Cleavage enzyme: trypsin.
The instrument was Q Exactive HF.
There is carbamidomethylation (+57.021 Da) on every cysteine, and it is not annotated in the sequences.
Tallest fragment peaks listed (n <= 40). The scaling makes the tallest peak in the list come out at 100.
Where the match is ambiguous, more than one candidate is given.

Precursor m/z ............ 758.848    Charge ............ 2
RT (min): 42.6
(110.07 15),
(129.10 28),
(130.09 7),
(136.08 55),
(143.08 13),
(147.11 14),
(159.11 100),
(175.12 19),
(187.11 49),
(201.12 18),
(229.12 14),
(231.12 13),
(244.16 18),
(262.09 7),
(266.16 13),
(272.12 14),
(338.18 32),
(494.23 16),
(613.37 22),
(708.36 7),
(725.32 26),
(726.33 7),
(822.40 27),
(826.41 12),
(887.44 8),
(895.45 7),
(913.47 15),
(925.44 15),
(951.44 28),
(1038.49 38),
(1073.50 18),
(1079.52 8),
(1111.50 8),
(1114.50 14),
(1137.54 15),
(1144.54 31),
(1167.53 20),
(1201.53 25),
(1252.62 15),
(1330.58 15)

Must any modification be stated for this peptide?
Yes, oxidation on M10.

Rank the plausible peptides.
SVESYENTIM(ox)EAK (near certain)

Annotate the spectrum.
y1-H2O at 129.10; y1-NH3 at 130.09; Imm-Y at 136.08; y1 at 147.11; a2 at 159.11; b2 at 187.11; y2-NH3 at 201.12; internal VE at 229.12; y4 at 494.23; y6 at 708.36; y7 at 822.40; y8-CH4SO at 887.44; y8 at 951.44; y9 at 1114.50; y10-CH4SO at 1137.54; y10 at 1201.53; y11 at 1330.58

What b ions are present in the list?
b2.

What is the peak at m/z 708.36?
The peak at m/z 708.36 belongs to y6, i.e. the last 6 residues (TIMEAK), charge 1+.